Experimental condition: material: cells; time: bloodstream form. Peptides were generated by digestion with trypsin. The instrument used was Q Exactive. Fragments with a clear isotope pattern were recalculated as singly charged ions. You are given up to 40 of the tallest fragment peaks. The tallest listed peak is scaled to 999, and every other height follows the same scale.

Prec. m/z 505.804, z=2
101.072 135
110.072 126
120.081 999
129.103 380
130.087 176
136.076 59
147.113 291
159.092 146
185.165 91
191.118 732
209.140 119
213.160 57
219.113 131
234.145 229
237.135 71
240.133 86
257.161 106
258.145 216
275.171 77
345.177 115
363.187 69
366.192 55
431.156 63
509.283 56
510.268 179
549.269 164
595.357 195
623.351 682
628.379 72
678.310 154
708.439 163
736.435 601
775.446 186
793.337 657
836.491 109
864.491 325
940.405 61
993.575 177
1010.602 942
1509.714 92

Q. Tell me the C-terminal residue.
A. K, that is, lysine.

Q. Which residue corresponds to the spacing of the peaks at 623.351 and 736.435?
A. For a gap of 113.084, the match is leucine or isoleucine (L/I), with residue mass 113.084.

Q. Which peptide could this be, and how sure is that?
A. [Gln->pyro-Glu]-QRELILQK
Posterior probability: 99%
Other candidates: none close

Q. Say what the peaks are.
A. 1010.602: precursor, 623.351: b5, 736.435: b6, 129.103: y1-H2O, 864.491: b7, 147.113: y1, 258.145: y2-NH3, 595.357: a5, 510.268: b4, 130.087: y1-NH3, 708.439: a6, 101.072: imm. Q, 257.161: y2-H2O, 275.171: y2

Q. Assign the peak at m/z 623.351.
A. m/z 623.351, ion b5, the first 5 residues (QRELI), charge 1+.

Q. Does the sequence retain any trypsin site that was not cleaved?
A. 1, after R2.

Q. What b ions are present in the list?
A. b4, b5, b6 and b7.

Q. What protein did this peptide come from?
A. Cilia- and flagella-associated protein 36 (Tb10.70.1130, Q38B23), residues 376 to 383.